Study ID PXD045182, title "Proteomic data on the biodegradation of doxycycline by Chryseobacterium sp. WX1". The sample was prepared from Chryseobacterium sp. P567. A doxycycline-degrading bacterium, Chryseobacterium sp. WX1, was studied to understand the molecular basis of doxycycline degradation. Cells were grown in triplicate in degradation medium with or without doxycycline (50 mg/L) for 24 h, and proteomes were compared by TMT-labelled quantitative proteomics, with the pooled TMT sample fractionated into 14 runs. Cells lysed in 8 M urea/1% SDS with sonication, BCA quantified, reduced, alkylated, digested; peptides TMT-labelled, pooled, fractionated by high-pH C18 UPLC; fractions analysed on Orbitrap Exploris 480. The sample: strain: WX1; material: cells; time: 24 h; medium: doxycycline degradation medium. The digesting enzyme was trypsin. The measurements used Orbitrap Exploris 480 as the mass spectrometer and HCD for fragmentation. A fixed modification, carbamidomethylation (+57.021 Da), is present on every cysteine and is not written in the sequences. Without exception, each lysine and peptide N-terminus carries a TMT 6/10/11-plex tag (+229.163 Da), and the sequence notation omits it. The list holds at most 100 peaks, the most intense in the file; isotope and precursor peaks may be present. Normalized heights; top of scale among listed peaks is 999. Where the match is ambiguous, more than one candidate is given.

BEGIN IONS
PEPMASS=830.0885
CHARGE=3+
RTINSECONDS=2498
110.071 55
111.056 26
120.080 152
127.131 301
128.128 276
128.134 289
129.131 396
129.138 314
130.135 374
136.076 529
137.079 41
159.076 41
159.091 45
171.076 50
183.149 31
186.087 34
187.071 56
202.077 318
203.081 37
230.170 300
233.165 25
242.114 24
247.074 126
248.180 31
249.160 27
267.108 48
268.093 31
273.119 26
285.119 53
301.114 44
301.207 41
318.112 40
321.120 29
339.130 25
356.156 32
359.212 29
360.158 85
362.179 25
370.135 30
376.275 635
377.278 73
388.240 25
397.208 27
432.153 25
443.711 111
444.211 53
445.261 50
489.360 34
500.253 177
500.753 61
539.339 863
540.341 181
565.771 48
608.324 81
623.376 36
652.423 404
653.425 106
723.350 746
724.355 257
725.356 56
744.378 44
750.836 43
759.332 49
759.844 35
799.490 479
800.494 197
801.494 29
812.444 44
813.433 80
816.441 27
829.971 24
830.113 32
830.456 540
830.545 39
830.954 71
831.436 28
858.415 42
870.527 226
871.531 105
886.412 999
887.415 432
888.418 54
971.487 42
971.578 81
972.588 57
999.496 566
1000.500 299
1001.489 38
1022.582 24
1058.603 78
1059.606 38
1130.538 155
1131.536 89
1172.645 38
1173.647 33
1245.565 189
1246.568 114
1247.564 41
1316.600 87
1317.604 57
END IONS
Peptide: none found
Neutral mass: 2487.244 Da